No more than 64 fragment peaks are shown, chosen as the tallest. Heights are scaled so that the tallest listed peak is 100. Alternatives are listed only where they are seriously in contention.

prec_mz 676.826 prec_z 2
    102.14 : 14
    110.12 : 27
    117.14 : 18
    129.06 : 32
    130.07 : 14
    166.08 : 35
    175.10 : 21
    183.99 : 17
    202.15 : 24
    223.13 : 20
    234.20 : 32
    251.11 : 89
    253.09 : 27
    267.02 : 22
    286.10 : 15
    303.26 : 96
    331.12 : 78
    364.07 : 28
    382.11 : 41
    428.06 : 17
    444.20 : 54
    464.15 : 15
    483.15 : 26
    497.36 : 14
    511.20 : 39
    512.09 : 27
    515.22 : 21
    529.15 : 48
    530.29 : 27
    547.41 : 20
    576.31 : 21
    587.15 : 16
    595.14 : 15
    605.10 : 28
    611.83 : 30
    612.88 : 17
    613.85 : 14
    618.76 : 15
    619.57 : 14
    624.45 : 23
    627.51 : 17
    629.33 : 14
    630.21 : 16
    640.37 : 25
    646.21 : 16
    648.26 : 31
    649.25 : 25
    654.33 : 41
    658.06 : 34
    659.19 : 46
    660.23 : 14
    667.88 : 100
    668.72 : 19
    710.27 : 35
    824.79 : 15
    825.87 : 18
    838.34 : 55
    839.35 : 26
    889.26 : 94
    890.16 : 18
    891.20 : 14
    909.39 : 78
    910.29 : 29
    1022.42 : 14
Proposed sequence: [Carbamidomethyl]-SGELAQEYDKR
Estimated confidence: 85%
Modified residues: carbamidomethylation on the N-terminus
Molecular formula: C56H89N17O22
Monoisotopic mass: 1351.6368 Da
Share of listed intensity explained: 34%
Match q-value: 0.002
Protein's organism: Mus musculus
Residues whose order the peaks leave open: S1-G2, E7-D9
Matched peaks: 175.10 (y1), 183.99 (b2-H2O), 202.15 (b2), 303.26 (y2), 331.12 (b3), 444.20 (b4), 515.22 (b5), 576.31 (y9++), 667.88 (p-H2O++), 710.27 (y5), 838.34 (y6), 839.35 (y6 isotope), 909.39 (y7), 910.29 (y7 isotope), 1022.42 (y8)

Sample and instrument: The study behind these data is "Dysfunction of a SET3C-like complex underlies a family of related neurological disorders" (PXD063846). The sample is from Mus musculus. Recorded for this sample: material: cells; treatment: bait: wild-type EGFP-ANKRD11. Protease for the digest: trypsin. Fragmentation: HCD. Fragment m/z values are accurate only to about 0.5.